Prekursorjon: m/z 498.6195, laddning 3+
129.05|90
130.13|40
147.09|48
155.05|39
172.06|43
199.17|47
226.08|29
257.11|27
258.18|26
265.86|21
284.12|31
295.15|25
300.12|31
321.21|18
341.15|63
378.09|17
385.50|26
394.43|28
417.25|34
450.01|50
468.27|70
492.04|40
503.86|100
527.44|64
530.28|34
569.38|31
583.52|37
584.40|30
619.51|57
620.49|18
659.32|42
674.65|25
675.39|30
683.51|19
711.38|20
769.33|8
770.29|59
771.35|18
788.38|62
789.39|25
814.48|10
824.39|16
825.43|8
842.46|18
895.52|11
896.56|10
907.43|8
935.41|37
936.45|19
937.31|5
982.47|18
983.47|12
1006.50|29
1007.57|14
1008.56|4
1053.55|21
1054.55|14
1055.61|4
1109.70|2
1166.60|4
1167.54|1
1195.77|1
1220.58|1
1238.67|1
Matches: {"GAQAIASALKEGLHK": 0.99}
Mods: none | Molecular formula: C65H112N20O20 | Calculated monoisotopic mass: 1492.8362 Da | Precursor mass error: +0.3 ppm | Share of listed intensity explained: 39% | Backbone bonds with an ion: 11 of 14 | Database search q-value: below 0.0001 | Residues whose order the peaks leave open: G1-A2, K10-G12
Annotated peaks:
b2+ or y1-H2O+ 129.05
y1+ 147.09
y3++ 199.17
b3+ 257.11
y2+ 284.12
b7++ 300.12
b14+++ 450.01
y9++ 492.04
y10++ 527.44
y5+ or y11++ 583.52
y12++ 619.51
b14++ or y13-H2O++ 674.65
y13++ 683.51
y6+ 711.38
y7+ 824.39
y7+ isotope 825.43
y8+ 895.52
y9+ 982.47
y9+ isotope 983.47
y10+ 1053.55
y10+ isotope 1054.55
y11+ 1166.60
y11+ isotope 1167.54

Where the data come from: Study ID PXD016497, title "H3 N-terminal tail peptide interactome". Origin (species): Xenopus laevis. Protease for the digest: trypsin. Spectra were acquired by HCD fragmentation; the instrument was Orbitrap Fusion. Fragment m/z values are accurate only to about 0.5.